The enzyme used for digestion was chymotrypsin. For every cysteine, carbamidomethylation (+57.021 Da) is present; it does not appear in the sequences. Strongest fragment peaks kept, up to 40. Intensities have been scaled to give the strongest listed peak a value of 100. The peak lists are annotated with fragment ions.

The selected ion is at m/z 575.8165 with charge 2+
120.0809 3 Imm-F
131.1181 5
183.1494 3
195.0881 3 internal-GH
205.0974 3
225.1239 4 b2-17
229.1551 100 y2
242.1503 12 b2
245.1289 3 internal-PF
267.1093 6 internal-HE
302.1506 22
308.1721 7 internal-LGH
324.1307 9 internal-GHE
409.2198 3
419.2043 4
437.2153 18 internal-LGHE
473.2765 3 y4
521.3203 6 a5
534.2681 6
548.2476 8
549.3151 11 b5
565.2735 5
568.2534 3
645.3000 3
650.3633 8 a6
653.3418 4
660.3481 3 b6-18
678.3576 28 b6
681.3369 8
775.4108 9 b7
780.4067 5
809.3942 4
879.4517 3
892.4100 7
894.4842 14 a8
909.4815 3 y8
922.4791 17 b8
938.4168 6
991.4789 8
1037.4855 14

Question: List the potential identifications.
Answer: IQLGHEPFPL
Assignment confidence: 99%

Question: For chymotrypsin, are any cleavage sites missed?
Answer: Number missed: 1, directly after L3.